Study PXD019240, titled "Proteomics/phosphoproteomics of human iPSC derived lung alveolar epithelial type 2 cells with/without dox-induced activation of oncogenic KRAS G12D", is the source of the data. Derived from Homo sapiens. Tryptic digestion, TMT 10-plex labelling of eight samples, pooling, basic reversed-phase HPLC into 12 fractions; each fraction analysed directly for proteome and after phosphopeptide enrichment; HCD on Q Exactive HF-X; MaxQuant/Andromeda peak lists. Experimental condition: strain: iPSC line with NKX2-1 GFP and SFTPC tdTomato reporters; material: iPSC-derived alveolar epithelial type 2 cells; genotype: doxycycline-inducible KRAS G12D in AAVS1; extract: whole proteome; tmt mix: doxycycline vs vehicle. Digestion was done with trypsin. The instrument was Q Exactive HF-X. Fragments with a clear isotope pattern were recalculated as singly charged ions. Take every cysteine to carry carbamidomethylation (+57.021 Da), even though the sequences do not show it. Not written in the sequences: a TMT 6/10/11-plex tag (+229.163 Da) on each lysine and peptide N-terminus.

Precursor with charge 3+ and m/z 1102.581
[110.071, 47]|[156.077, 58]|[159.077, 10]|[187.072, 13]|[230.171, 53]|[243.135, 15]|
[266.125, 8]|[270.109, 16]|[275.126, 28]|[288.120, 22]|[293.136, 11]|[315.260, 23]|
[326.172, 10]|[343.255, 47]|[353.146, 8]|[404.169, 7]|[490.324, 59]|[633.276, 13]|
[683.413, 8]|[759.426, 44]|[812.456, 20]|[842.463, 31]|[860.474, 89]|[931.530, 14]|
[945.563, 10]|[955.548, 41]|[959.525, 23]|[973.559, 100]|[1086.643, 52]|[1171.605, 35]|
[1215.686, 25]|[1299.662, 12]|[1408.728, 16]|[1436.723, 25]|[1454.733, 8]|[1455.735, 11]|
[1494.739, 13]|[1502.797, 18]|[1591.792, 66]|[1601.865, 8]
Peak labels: y1 (156.077) | y2 (293.136) | y5 (633.276) | y10 (1494.739) | y11 (1591.792) | b1 (343.255) | b2 (490.324) | b5 (759.426) | b6 (860.474) | b7 (973.559) | b8 (1086.643) | b9 (1215.686) | b12 (1502.797) | b13 (1601.865) | y2-18 (275.126) | y3-17 (404.169) | b6-18 (842.463) | b7-18 (955.548) | a1 (315.260) | a7 (945.563) | internal TG (159.077) | internal GE (187.072) | internal LE (243.135) | internal QH (266.125) | internal PGD (270.109) | internal ETG (288.120) | internal PPMK (683.413) | internal PPMKE (812.456) | internal PPMKEF (959.525) | Imm-H (110.071) | whole tag (230.171)
Sequence: IFPGDTILETGEVIPPMKEFPDQHH
Confidence: 99%
Chemical formula: C146[13C]8H235N33[15N]2O43S | Cleavages seen: 14 of 24 | Neutral mass: 3304.721 Da | Residues whose order the peaks leave open: P3-D5, T10-E12, P16-F20, P21-Q23